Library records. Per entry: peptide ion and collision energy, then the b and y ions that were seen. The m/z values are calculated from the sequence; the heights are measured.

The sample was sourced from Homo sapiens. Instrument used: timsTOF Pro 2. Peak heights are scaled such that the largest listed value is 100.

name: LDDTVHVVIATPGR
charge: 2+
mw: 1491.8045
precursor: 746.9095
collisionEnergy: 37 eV
mz: [430.241, 445.193, 501.278, 614.362, 681.320, 713.430, 780.389, 812.499, 879.457, 949.558]
abundance: [47, 72, 37, 33, 61, 35, 48, 100, 81, 51]
assignment: ["y4", "b4", "y5", "y6", "b6", "y7", "b7", "y8", "b8", "y9"]

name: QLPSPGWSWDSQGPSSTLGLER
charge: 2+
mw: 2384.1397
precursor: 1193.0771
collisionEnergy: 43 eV
mz: [474.267, 766.388, 775.431, 1016.537, 1154.526]
abundance: [83, 76, 100, 70, 50]
assignment: ["y4", "b7", "y7", "y10", "b10"]

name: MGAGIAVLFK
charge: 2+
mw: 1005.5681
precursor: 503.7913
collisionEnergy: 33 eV
mz: [260.106, 294.181, 407.265, 577.371, 747.476]
abundance: [99, 100, 64, 86, 61]
assignment: ["b3", "y2", "y3", "y5", "y7"]

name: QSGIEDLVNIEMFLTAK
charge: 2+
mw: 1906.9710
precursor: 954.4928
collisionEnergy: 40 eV
mz: [273.119, 386.203, 432.282, 515.246, 630.273, 743.357, 839.433, 842.425, 1066.560]
abundance: [76, 86, 90, 70, 100, 84, 49, 63, 36]
assignment: ["b3", "b4", "y4", "b5", "b6", "b7", "y7", "b8", "y9"]

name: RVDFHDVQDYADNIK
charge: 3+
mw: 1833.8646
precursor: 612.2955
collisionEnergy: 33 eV
mz: [328.169, 371.204, 385.683, 435.217, 489.267, 499.246, 518.272, 556.760, 560.304, 655.331, 673.810, 723.367, 731.323, 732.841, 770.358, 790.355, 838.394, 869.426, 966.453, 997.485, 1065.521, 1275.575]
abundance: [54, 34, 100, 52, 31, 27, 25, 35, 21, 32, 21, 21, 31, 28, 9, 32, 17, 10, 22, 15, 18, 5]
assignment: ["b5(2+)", "b3", "b6(2+)", "b7(2+)", "y4", "b8(2+)", "b4", "b9(2+)", "y5", "b5", "b11(2+)", "y6", "b12(2+)", "y12(2+)", "b6", "y13(2+)", "y7", "b7", "y8", "b8", "y9", "b10"]

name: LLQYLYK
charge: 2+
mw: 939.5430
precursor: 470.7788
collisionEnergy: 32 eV
mz: [310.176, 355.234, 423.260, 586.324, 714.382, 827.466]
abundance: [100, 59, 67, 58, 35, 38]
assignment: ["y2", "b3", "y3", "y4", "y5", "y6"]

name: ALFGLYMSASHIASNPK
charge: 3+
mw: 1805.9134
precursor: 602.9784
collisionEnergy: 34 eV
mz: [383.714, 502.302, 506.265, 516.278, 629.362, 653.316, 709.858, 766.421, 811.903, 853.453, 924.490, 1011.522, 1142.562, 1305.626]
abundance: [100, 40, 43, 44, 32, 61, 70, 31, 47, 20, 45, 23, 9, 43]
assignment: ["y7(2+)", "b5", "y10(2+)", "y5", "y6", "y12(2+)", "y13(2+)", "y7", "y15(2+)", "y8", "y9", "y10", "y11", "y12"]

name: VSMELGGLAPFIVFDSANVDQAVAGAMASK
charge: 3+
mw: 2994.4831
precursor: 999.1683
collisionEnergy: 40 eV
mz: [305.182, 436.222, 560.275, 564.281, 631.314, 635.318, 734.387, 787.402, 805.424, 858.439, 933.482, 1048.509, 1069.533, 1102.560, 1105.052, 1215.644, 1261.620, 1332.658, 1681.785]
abundance: [73, 60, 55, 56, 54, 100, 44, 68, 22, 30, 64, 77, 56, 10, 26, 12, 27, 54, 41]
assignment: ["y3", "y4", "b5", "y6", "y13(2+)", "y7", "y8", "b8", "y9", "b9", "y10", "y11", "y21(2+)", "b11", "y22(2+)", "b12", "y13", "y14", "y17"]

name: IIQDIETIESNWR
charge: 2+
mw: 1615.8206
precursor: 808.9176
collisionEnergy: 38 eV
mz: [355.234, 470.261, 475.241, 562.273, 583.345, 691.316, 712.388, 804.400, 813.435, 905.448, 926.519, 1034.490, 1055.562, 1147.574, 1262.601, 1390.660]
abundance: [88, 60, 75, 77, 80, 62, 23, 67, 68, 81, 95, 100, 69, 63, 86, 60]
assignment: ["b3", "b4", "y3", "y4", "b5", "y5", "b6", "y6", "b7", "y7", "b8", "y8", "b9", "y9", "y10", "y11"]

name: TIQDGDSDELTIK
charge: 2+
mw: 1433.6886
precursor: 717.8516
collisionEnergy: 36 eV
mz: [361.245, 474.329, 603.371, 718.398, 805.430, 920.457, 977.479, 1074.459, 1092.505, 1220.564]
abundance: [19, 74, 85, 45, 48, 57, 11, 41, 55, 100]
assignment: ["y3", "y4", "y5", "y6", "y7", "y8", "y9", "b10", "y10", "y11"]